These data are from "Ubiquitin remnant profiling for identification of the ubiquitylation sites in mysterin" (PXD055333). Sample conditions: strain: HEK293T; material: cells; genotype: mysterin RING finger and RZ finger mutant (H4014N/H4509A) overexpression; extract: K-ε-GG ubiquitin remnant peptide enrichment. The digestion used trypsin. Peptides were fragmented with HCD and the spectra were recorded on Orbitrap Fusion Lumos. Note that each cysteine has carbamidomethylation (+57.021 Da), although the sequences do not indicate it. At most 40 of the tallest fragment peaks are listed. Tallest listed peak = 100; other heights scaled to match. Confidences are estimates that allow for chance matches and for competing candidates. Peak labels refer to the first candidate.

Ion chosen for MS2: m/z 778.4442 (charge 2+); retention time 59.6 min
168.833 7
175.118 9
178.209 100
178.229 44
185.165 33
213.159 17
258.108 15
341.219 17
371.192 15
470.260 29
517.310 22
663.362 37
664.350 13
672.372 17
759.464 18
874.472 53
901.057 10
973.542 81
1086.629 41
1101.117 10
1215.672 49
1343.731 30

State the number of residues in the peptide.
It has 13 residues.

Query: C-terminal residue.
Arginine (R).

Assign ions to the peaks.
175.12  y1 +R
517.31  y5
874.47  y7 +DK[+114.0429]
973.54  y8 +V
1086.63  y9 +I
1215.67  y10 +E
1343.73  y11 +Q
672.37  y11^2
213.16  b2 +VI
341.22  b3 +Q
470.26  b4 +E
663.36  y11-H2O^2
185.17  a2
258.11  int(QE)
371.19  int(IQE)

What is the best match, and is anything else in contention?
VIQEIVDK[+114.0429]SGVVR (firm, 99%)

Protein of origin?
RNA-binding protein FXR1 (FXR1, P51114), residues 303 to 315 (not unique: other genes encoding it, 1).